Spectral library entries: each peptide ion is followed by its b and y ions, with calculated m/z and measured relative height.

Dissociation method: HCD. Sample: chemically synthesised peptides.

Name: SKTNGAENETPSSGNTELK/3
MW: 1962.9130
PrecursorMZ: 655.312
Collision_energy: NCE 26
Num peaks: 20
147.113 1 y1
216.134 5 b2
260.197 3 y2
401.688 2 b8++
431.225 2 b4
466.209 15 b9++
466.738 99 y9++
516.733 27 b10++
517.262 14 y10++
559.283 3 b6
565.260 2 b11++
608.776 1 b12++
661.352 7 y6
688.326 6 b7
748.384 10 y7
802.369 6 b8
835.416 13 y8
931.412 18 b9
932.468 100 y9
1032.459 30 b10

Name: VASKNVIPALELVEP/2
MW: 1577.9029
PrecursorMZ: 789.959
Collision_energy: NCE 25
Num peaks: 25
116.071 20 y1
171.113 2 b2
245.113 13 y2
344.182 4 y3
386.240 1 b4
440.766 2 b9++
457.266 2 y4
497.308 12 b10++
500.283 3 b5
561.830 100 b11++
586.308 2 y5
599.351 12 b6
618.372 79 b12++
667.906 29 b13++
712.435 90 b7
732.427 13 b14++
809.488 2 b8
867.482 22 y8
880.525 5 b9
980.566 2 y9
993.609 12 b10
1122.652 26 b11
1235.736 15 b12
1334.804 26 b13
1463.847 8 b14

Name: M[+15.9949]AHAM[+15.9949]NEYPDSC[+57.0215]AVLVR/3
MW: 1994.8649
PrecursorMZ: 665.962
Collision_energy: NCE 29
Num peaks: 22
175.119 8 y1
214.092 1 b4++
274.187 4 y2
344.631 6 b6++
356.139 5 b3
387.271 11 y3
409.152 32 b7++
427.176 5 b4
486.340 10 y4
490.684 3 b8++
508.763 54 y9++
557.377 17 y5
574.211 10 b5
590.295 4 y10++
688.254 15 b6
717.408 12 y6
804.440 31 y7
817.297 55 b7
919.467 25 y8
980.360 30 b8
1016.519 100 y9
1179.583 4 y10

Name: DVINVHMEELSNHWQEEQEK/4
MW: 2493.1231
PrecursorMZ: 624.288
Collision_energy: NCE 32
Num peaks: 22
147.113 35 y1
215.103 100 b2
276.155 24 y2
404.214 12 y3
533.257 18 y4
557.252 29 y8++
614.273 12 y9++
651.951 76 y15+++
657.789 12 y10++
662.299 24 y5
684.974 18 y16+++
714.331 18 y11++
722.988 47 y17+++
760.683 82 y18+++
778.852 6 y12++
790.358 35 y6
843.374 29 y13++
908.894 53 y14++
976.437 47 y7
977.423 65 y15++
1026.958 12 y16++
1113.496 12 y8

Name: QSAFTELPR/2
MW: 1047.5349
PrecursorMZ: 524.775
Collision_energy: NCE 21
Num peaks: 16
175.119 3 y1
216.098 23 b2
272.172 51 y2
287.135 12 b3
308.177 3 y5++
381.711 17 y6++
385.256 40 y3
417.229 3 y7++
434.203 6 b4
514.298 55 y4
615.346 100 y5
664.294 1 b6
762.414 32 y6
777.378 2 b7
833.452 35 y7
920.484 9 y8

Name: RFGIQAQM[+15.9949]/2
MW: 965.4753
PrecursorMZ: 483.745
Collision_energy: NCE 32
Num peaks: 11
166.053 100 y1
294.112 10 y2
301.674 11 b5++
304.177 3 b2
337.193 4 b6++
361.198 10 b3
365.149 5 y3
474.282 46 b4
602.341 78 b5
673.378 50 b6
801.437 48 b7

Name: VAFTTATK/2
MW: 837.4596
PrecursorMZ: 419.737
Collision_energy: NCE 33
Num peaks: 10
147.113 31 y1
171.113 52 b2
248.160 60 y2
318.181 1 b3
319.198 39 y3
334.684 2 y6++
420.245 52 y4
521.293 64 y5
668.361 100 y6
739.398 71 y7

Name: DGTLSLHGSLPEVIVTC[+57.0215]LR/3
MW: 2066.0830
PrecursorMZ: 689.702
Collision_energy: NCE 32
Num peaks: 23
175.119 12 y1
274.103 5 b3
288.203 4 y2
324.679 3 y5++
448.234 18 y3
539.780 4 b11++
543.802 10 y9++
549.281 79 y4
604.301 9 b12++
648.350 100 y5
653.836 11 b13++
724.362 9 b7
761.434 71 y6
781.384 5 b8
860.502 26 y7
868.416 19 b9
981.500 49 b10
989.545 11 y8
1086.598 13 y9
1207.595 47 b12
1306.664 26 b13
1343.735 3 y12
1419.748 4 b14

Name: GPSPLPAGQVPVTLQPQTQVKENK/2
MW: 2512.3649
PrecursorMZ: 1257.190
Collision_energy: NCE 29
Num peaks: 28
242.114 7 b3
339.166 6 b4
452.250 13 b5
518.293 16 y4
617.362 7 y5
620.340 16 b7
677.362 6 b8
745.420 8 y6
805.420 18 b9
846.468 10 y7
904.489 70 b10
1031.568 94 y19++
1071.579 83 y9
1100.610 13 b12
1127.115 12 b22++
1136.637 53 y21++
1180.153 15 y22++
1184.137 7 b23++
1199.638 18 y10
1201.658 7 b13
1312.722 8 y11
1314.742 9 b14
1413.770 16 y12
1442.800 29 b15
1609.891 100 y14
1708.959 19 y15
1894.039 7 y17
1996.086 4 b20